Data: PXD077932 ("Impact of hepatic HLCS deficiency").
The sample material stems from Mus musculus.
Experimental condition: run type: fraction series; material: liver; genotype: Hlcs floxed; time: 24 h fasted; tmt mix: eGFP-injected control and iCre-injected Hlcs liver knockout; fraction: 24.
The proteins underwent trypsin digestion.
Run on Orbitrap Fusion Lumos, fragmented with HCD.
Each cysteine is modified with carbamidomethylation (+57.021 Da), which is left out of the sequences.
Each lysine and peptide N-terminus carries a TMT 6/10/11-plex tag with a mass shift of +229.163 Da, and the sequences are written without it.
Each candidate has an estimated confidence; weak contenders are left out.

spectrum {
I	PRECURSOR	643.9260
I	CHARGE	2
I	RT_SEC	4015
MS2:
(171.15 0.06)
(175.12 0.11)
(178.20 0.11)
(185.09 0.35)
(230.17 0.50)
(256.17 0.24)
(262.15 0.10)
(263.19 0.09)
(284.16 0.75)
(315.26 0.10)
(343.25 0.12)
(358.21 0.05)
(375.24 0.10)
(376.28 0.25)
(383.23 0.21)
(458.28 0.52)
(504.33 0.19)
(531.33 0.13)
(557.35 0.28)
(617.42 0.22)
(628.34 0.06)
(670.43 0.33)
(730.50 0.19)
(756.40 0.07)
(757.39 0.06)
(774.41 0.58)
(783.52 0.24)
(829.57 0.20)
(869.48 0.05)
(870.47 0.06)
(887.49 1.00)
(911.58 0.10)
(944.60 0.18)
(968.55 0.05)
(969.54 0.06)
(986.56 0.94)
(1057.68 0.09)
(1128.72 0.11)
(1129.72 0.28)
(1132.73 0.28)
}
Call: LDVLLQK
Est. probability: 99%
Chemical formula: C54[13C]8H109N11[15N]2O15
Calculated mass: 1285.8375 Da
Matched intensity: 36%
Bond coverage: 6 of 6
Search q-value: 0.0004
From protein: Regulator of microtubule dynamics protein 2 (Rmdn2, Q8BSE0)
Protein positions: 179-185
Taxon: Mus musculus
Explained peaks: 230.17 whole tag, 315.26 a1, 343.25 b1, 376.28 y1, 458.28 b2, 504.33 y2, 557.35 b3, 617.42 y3, 670.43 b4, 730.50 y4, 783.52 b5, 829.57 y5, 911.58 b6, 944.60 y6